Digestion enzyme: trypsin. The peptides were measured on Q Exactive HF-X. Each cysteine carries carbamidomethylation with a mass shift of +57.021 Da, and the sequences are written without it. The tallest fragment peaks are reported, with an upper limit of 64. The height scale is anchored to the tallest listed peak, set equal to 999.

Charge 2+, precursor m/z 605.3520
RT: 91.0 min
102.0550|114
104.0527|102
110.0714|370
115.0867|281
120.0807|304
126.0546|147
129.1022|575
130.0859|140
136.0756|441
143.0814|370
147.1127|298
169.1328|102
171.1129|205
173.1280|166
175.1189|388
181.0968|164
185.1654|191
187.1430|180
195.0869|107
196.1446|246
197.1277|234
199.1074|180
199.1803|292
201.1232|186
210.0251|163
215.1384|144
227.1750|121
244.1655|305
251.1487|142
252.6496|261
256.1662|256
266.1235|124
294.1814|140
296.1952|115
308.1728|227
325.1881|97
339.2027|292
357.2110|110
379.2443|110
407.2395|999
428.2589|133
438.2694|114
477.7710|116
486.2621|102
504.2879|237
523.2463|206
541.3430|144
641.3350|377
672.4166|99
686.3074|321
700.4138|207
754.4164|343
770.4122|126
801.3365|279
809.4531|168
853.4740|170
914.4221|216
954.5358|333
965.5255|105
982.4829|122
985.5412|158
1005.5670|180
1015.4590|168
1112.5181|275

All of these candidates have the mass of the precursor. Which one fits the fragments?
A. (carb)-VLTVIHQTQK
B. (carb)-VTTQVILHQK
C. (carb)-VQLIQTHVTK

(carb)-VLTVIHQTQK (A). A count of matched b and y ions gives 8 for A, 2 for B and 2 for C.

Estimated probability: 0.85
Fragment assignments: y1 +K (147.1127), y5 (641.3350), y6 +I (754.4164), y8 +TV (954.5358), y8++ (477.7710), b1 +(carb)-V (143.0814), b2 +L (256.1662), b3 +T (357.2110), y1-H2O (129.1022), y1-NH3 (130.0859), y4-H2O (486.2621), b3-H2O (339.2027), b4-H2O (438.2694), a1 (115.0867), immonium H (110.0714)